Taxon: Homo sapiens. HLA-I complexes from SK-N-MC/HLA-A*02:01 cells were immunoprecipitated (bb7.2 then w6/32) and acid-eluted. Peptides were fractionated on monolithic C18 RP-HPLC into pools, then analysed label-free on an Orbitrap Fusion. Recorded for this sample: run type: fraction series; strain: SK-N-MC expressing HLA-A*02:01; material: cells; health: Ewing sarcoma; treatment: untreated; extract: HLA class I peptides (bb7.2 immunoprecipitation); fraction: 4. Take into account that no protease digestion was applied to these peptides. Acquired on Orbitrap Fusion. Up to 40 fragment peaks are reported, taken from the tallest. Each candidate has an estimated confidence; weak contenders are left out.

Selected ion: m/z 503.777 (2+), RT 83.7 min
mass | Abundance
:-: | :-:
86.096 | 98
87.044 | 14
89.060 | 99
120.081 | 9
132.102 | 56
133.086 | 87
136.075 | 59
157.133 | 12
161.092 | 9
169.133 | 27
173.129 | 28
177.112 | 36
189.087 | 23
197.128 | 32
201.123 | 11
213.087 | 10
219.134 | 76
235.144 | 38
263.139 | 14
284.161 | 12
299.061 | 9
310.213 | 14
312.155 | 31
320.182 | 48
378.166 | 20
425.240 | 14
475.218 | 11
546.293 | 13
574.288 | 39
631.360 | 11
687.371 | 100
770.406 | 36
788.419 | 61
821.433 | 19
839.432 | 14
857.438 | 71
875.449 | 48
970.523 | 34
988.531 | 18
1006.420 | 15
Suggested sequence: YVDPVITSI (99%)
Molecular formula: C47H75N9O15
Theoretical neutral mass: 1005.5383 Da
Share of listed intensity explained: 70%
Bond coverage: 7 of 8
Source protein: Hepatocyte growth factor receptor (MET, P08581)
Residues: 654-662
Measured neutral mass: 1005.539 Da
Explained peaks: {"132.102": "y1+", "219.134": "y2+", "320.182": "y3+", "263.139": "b2+", "378.166": "b3+", "475.218": "b4+", "574.288": "b5+", "687.371": "b6+", "788.419": "b7+", "875.449": "b8+", "201.123": "y2-H2O+", "770.406": "b7-H2O+", "857.438": "b8-H2O+", "235.144": "a2+", "546.293": "a5+", "161.092": "TS-CO internal", "169.133": "PV-CO internal", "189.087": "TS internal", "197.128": "PV internal", "213.087": "DP internal", "310.213": "PVI internal", "312.155": "VDP internal", "425.240": "DPVI internal", "86.096": "L/I immonium", "136.075": "Y immonium"}